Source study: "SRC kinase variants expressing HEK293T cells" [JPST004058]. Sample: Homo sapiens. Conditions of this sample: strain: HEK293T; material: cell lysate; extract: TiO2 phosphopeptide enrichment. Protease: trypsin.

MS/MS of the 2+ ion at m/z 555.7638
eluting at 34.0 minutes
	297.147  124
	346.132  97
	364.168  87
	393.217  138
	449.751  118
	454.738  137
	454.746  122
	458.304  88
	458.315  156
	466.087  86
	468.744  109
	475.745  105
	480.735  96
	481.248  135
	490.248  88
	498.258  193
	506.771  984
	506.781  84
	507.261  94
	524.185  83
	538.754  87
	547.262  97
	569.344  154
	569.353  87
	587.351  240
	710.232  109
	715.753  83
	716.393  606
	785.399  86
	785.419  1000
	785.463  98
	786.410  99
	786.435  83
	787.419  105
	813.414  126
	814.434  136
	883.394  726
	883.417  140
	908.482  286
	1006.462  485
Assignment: NLS[Phospho]EEGLLR
Certainty: secure, 99%
Other candidates: none found
Mods: phosphorylation on S3; Theoretical neutral mass: 1109.5118 Da; Backbone bonds with an ion: 5 of 8; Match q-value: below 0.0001; Source protein: General transcription factor 3C polypeptide 1 (GTF3C1, Q12789); Neutral mass: 1109.513 Da
Peak annotations: 393.217: y7-H3PO4++ | 449.751: y8-H3PO4++ | 458.304: y4 | 506.771: p-H3PO4++ | 524.185: b4 | 569.344: y5-H2O | 587.351: y5 | 710.232: b6 | 716.393: y6 | 785.419: y7-H3PO4 | 883.394: y7